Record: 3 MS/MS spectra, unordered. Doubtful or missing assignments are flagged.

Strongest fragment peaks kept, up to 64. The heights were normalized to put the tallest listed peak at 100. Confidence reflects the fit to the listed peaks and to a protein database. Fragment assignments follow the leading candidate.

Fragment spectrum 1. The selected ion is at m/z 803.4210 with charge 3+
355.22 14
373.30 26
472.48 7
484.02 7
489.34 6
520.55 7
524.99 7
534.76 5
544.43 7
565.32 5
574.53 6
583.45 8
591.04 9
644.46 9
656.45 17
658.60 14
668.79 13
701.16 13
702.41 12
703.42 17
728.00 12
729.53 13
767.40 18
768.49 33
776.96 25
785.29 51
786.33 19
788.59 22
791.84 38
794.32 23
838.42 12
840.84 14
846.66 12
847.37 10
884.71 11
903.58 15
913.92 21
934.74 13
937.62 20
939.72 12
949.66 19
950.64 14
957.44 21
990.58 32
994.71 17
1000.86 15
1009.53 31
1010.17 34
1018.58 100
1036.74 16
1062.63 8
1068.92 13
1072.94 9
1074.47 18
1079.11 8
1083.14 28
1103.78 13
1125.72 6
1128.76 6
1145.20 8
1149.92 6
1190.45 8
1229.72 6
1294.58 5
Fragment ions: b19²⁺ = 1018.58 | y9 = 990.58 | b19-H2O²⁺ = 1009.53 | b20²⁺ = 1083.14 | y3 = 373.30 | b6 = 656.45 | y8 = 903.58 | a7 = 729.53 | b13-H2O²⁺ = 701.16 | y10 = 1103.78 | y21-H2O²⁺ = 1145.20
Peptide call: TANKIQTSIFNSISNMTAIEPK - 0.90
Calculated mass: 2407.2417 Da | Bonds covered: 6 of 21 | Protein's organism: Staphylococcus aureus

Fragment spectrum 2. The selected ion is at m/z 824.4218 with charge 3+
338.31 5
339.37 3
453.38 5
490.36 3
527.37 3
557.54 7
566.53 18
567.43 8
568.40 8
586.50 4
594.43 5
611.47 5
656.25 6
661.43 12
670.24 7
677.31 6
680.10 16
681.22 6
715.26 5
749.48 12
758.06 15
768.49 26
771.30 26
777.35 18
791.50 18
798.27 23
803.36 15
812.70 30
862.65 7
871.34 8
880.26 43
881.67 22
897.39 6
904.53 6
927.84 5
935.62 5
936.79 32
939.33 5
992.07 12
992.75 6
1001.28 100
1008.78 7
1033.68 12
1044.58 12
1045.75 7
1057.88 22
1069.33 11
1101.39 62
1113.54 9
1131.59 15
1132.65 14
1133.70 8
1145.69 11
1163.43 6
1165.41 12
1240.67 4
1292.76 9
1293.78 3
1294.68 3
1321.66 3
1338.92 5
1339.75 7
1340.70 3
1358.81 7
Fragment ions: y17²⁺ = 1001.28 | y19²⁺ = 1101.39 | y15²⁺ = 880.26 | y16²⁺ = 936.79 | y18²⁺ = 1057.88 | y7 = 791.50 | y20³⁺ = 777.35 | y12²⁺ = 680.10 | y13²⁺ = 758.06 | y10-NH3 = 1131.59 | y9 = 1033.68 | y20²⁺ = 1165.41 | b10 = 1113.54 | y12 = 1358.81 | y8 = 904.53 | y4 = 490.36
Peptide call: AAQSLELDERPLDEISDVTELK - 0.85 / AAQSLELDERPLEDISDVTELK - 0.10
Calculated mass: 2470.2439 Da | Bonds covered: 12 of 21 | Protein's organism: Staphylococcus aureus

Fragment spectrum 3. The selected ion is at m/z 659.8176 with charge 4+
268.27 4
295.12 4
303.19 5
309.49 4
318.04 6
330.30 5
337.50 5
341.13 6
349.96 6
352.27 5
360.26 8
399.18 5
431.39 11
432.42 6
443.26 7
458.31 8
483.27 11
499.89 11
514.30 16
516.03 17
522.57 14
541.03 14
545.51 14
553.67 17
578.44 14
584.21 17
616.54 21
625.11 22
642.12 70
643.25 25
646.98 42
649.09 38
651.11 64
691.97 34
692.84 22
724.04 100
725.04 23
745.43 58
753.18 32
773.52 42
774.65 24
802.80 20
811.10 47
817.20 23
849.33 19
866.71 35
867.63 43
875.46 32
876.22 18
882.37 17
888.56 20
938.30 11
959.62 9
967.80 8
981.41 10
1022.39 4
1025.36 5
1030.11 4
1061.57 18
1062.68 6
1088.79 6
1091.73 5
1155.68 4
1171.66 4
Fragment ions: none made
Peptide call: unknown

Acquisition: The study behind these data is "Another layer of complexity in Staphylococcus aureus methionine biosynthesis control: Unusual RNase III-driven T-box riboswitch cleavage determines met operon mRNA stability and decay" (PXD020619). organism=Staphylococcus aureus subsp. aureus str. Newman. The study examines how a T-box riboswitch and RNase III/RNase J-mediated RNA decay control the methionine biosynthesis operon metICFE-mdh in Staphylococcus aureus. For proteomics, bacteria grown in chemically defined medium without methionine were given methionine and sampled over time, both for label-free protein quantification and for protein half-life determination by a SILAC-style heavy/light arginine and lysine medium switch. Digestion of the proteins employed trypsin. Fragment masses are of low resolution, good to about 0.5 m/z.